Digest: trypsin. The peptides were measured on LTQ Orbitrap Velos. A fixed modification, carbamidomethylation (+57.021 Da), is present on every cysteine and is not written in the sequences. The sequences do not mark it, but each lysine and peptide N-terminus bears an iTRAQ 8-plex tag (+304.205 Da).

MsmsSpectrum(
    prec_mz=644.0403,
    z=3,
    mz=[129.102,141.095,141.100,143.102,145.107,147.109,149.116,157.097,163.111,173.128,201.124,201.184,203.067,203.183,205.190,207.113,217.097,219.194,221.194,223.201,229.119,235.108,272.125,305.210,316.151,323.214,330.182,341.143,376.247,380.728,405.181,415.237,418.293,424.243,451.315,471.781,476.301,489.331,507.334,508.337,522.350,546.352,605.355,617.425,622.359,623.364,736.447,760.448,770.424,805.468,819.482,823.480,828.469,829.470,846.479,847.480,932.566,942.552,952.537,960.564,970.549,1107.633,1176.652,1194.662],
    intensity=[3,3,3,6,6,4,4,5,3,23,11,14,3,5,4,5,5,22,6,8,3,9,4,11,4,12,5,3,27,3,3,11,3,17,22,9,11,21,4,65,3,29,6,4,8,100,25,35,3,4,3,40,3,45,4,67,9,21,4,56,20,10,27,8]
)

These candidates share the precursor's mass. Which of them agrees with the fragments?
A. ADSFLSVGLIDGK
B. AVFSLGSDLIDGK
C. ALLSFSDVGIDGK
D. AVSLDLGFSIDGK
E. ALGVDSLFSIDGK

Answer: E, ALGVDSLFSIDGK. Looking at matched b and y ions, we get 6 for A, 6 for B, 7 for C, 10 for D and 14 for E.

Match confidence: 99%
Marked peaks: 129.102 int. GV-28, 157.097 int. GV, 173.128 int. SL-28, 201.124 int. SL, 203.067 int. DS, 207.113 int. FS-28, 217.097 int. FS-18, 229.119 int. ID, 235.108 int. FS, 272.125 int. GVD, 305.210 whole tag, 316.151 int. DSL, 376.247 b1, 451.315 y1, 489.331 b2, 508.337 y2, 546.352 b3, 605.355 y3-18, 623.364 y3, 736.447 y4, 760.448 b5, 805.468 y5-18, 819.482 a6, 823.480 y5, 829.470 b6-18, 847.480 b6, 932.566 a7, 942.552 b7-18, 952.537 y6-18, 960.564 b7, 970.549 y6, 1107.633 b8, 1176.652 b9-18, 1194.662 b9